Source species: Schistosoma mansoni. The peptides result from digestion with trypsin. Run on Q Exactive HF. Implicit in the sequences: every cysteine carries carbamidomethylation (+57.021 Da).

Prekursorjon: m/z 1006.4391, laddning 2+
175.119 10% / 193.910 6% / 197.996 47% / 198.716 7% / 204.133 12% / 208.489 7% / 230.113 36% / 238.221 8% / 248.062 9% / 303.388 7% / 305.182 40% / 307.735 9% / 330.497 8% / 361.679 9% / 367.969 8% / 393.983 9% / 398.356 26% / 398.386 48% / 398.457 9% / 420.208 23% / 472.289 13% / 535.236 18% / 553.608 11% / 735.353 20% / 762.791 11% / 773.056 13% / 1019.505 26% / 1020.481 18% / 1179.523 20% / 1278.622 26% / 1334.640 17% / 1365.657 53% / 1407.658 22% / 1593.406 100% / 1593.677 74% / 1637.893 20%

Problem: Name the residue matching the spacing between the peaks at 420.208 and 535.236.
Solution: Delta = 115.028; match: aspartate (D) (residue mass 115.027).

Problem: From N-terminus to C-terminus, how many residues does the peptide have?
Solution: Residues: 18.

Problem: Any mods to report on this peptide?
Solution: Yes. Modification entry: deamidation on N15.

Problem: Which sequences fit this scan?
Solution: TQCNTDLCNGLTVDN(deam)TGK (prob. 99%)

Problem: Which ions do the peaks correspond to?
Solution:
- y2, 204.133
- b2, 230.113
- y3, 305.182
- y4, 420.208
- y5, 535.236
- y7, 735.353
- y10, 1019.505
- y11, 1179.523
- y13, 1407.658